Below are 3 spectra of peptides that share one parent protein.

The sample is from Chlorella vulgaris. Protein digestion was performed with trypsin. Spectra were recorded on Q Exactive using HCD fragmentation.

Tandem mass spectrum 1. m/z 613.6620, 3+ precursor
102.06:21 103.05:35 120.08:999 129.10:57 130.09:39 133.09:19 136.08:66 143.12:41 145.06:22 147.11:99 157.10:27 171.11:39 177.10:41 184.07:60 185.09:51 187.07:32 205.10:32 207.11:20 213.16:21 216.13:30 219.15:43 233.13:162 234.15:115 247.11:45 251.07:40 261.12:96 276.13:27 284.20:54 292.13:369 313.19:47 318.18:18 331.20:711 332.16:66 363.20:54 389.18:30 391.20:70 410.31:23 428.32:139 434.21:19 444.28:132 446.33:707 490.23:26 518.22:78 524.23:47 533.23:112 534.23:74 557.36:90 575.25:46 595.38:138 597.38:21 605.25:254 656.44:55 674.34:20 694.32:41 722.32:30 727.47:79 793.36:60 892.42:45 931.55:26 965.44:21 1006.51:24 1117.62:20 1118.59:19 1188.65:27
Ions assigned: 147.11: y1 +K; 234.15: y2 +S; 331.20: y3 +P; 444.28: y4 +I; 557.36: y5 +L; 656.44: y6 +V; 727.47: y7 +A; 931.55: y9 +GF; 1117.62: y11 +GE; 1188.65: y12 +A; 145.06: b2 +SG; 292.13: b3 +F; 391.20: b4 +V; 965.44: b10; 129.10: y1-H2O; 130.09: y1-NH3; 216.13: y2-H2O; 313.19: y3-H2O; 157.10: y3-H2O^2+; 363.20: a4; 143.12: int(AV-CO); 171.11: int(AV); 177.10: int(GF-CO); 185.09: int(PS); 187.07: int(GE); 205.10: int(GF); 213.16: int(VL); 233.13: int(PY-CO); 261.12: int(PY); 276.13: int(GFA); 284.20: int(AVL); 318.18: int(FAV); 332.16: int(PYA); 389.18: int(PYAG); 518.22: int(PYAGE); 102.06: Imm-E; 120.08: Imm-F; 136.08: Imm-Y
Best hit: SGFVPYAGEGFAVLIPSK
Estimated confidence: near certain
Other possibilities: n/a

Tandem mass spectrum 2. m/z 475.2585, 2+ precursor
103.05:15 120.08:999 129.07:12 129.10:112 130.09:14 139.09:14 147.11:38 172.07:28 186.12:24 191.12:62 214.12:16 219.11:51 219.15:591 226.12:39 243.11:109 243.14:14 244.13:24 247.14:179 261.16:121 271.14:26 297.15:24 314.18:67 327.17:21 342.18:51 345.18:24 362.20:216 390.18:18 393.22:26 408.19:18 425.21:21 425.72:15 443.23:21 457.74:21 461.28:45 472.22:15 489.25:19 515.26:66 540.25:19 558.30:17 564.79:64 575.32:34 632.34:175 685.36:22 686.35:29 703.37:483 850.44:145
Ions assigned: 147.11: y1 +K; 261.16: y2 +N; 362.20: y3 +T; 461.28: y4 +V; 575.32: y5 +N; 632.34: y6 +G; 703.37: y7 +A; 850.44: y8 +F; 425.72: y8^2+; 247.14: b2 +VF; 489.25: b5 +AGN; 129.10: y1-H2O; 130.09: y1-NH3; 243.14: y2-H2O; 244.13: y2-NH3; 345.18: y3-NH3; 685.36: y7-H2O; 686.35: y7-NH3; 472.22: b5-NH3; 219.15: a2; 129.07: int(AG); 172.07: int(GN); 186.12: int(NV-CO); 191.12: int(FA-CO); 214.12: int(NV); 219.11: int(FA); 243.11: int(AGN); 271.14: int(GNV); 342.18: int(AGNV); 390.18: int(FAGN); 120.08: Imm-F
Best hit: VFAGNVTNK
Estimated confidence: near certain
Other possibilities: n/a

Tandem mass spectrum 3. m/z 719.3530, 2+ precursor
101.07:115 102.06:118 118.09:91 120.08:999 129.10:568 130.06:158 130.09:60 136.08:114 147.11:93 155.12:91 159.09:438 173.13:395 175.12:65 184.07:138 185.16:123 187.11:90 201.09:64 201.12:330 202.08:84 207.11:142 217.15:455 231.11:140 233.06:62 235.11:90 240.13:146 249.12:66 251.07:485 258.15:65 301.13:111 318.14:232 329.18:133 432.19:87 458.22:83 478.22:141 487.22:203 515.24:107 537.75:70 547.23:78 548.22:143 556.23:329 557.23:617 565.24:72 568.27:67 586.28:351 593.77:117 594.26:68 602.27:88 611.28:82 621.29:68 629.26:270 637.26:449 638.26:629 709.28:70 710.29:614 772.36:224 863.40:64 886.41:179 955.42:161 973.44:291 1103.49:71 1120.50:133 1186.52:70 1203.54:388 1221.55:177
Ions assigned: 118.09: y1 +V; 217.15: y2 +V; 258.15: b2 +KE; 329.18: b3 +A; 458.22: b4 +E; 515.24: b5 +G; 586.28: b6 +A; 772.36: b7 +W; 886.41: b8 +N; 973.44: b9 +S; 487.22: b9^2+; 1120.50: b10 +F; 1221.55: b11 +T; 611.28: b11^2+; 240.13: b2-H2O; 568.27: b6-H2O; 955.42: b9-H2O; 478.22: b9-H2O^2+; 1103.49: b10-NH3; 1203.54: b11-H2O; 602.27: b11-H2O^2+; 102.06: Imm-E; 120.08: Imm-F; 159.09: Imm-W
Best hit: KEAEGAWNSFTVV
Estimated confidence: near certain
Other possibilities: n/a

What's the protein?
PsbP C-terminal domain-containing protein (D9Q98_003781, A0A9D4YXG9).

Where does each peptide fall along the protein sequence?
VFAGNVTNK (68-76), SGFVPYAGEGFAVLIPSK (77-94), KEAEGAWNSFTVV (237-249).

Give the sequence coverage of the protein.
The peptides include 40 of the 249 residues of the protein (16%).